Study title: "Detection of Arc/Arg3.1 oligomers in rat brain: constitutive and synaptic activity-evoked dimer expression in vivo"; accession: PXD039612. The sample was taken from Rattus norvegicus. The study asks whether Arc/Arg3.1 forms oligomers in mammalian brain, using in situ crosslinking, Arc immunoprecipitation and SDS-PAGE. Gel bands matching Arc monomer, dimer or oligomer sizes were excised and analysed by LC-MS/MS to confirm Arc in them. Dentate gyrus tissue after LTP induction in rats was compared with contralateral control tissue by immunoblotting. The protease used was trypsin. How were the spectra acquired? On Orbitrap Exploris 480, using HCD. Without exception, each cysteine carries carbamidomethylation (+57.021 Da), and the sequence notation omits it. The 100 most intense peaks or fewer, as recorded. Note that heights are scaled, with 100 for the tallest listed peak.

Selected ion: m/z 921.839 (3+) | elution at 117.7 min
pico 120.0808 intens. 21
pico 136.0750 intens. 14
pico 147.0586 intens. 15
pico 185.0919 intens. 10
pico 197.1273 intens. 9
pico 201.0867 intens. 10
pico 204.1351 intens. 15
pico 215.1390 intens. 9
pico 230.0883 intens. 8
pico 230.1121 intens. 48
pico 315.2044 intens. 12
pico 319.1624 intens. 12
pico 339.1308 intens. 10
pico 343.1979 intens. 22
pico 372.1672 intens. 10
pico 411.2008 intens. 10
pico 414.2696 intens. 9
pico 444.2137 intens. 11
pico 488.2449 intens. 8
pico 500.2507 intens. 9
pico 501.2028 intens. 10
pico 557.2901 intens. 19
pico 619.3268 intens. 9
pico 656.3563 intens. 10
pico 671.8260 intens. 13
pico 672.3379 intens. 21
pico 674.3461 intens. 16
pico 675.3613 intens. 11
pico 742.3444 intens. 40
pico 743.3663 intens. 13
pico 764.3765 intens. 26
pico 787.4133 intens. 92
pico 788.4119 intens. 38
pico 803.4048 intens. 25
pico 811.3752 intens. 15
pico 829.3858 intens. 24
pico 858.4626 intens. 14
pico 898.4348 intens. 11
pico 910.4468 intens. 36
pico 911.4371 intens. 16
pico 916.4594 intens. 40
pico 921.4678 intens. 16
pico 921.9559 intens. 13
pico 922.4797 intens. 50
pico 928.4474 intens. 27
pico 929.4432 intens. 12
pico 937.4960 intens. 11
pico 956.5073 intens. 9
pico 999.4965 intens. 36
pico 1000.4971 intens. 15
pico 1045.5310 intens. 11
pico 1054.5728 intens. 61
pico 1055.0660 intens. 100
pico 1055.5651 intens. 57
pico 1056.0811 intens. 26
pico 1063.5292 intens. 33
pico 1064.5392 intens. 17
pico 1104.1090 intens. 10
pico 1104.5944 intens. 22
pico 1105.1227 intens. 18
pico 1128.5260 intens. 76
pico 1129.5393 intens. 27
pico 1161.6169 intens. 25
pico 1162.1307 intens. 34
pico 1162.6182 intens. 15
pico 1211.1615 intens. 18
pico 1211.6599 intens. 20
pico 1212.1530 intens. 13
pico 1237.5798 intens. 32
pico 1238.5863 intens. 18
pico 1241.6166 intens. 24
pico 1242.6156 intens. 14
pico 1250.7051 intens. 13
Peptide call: TGAIVDVPVGDELLGRVVDALGNAIDGK 90%
Modifications: none | Formula: C120H203N33O41 | Calculated monoisotopic mass: 2762.4814 Da | Matched intensity: 29% | Backbone bonds with an ion: 10 of 27 | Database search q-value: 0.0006 | Measured neutral mass: 2762.495 Da | Stretches of unproven order: T1-A3, P8-V9, G10-D19, A20-L21, G22-I25, G27-K28
Assignments: 204.1351 y2+, 230.1121 b3+, 315.2044 a4+, 319.1624 y3+, 343.1979 b4+, 557.2901 b6+, 656.3563 b7+, 674.3461 y7+, 858.4626 y9+, 956.5073 y19++, 1054.5728 y21++, 1055.0660 y21++ isotope, 1055.5651 y21++ 2nd isotope, 1104.1090 y22++, 1161.6169 y23++, 1211.1615 y24++, 1211.6599 y24++ isotope, 1212.1530 y24++ 2nd isotope